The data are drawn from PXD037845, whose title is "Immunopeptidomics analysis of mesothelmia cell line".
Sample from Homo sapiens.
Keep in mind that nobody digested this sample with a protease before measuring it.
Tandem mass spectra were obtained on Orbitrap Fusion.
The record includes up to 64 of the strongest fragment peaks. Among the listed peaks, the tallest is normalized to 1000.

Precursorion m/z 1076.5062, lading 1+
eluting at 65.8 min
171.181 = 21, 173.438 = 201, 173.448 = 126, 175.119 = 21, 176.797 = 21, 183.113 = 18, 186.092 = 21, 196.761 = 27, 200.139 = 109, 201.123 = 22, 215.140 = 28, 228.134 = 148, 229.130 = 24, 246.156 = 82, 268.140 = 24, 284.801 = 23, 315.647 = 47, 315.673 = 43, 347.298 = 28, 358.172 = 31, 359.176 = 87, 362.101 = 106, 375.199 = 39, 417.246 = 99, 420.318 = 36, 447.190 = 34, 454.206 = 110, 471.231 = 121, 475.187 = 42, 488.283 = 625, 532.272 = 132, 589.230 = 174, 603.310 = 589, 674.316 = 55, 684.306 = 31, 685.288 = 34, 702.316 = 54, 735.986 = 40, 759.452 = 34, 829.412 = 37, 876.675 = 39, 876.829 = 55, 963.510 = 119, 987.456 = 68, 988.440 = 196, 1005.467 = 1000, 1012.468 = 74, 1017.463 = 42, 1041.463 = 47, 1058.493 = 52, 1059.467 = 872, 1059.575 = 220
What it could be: {"NLMDDIERA": "99%"}
Calculated monoisotopic mass: 1075.4968 Da; Mass error: +2.0 ppm; Matched intensity: 36%; Protein match: T-complex protein 1 subunit theta (CCT8, P50990); Protein's organism: Homo sapiens; Measured neutral mass: 1075.499 Da; Stretches of unproven order: N1-L2
Peak assignments: y2 = 246.156; y3 = 375.199; y4 = 488.283; y5 = 603.310; b2 = 228.134; b3 = 359.176; b5 = 589.230; b6 = 702.316; b8 = 987.456; b6-H2O = 684.306; b6-NH3 = 685.288; a2 = 200.139; a6 = 674.316; precursor-H2O = 1058.493; int(MDD) = 362.101; int(LMDD) = 475.187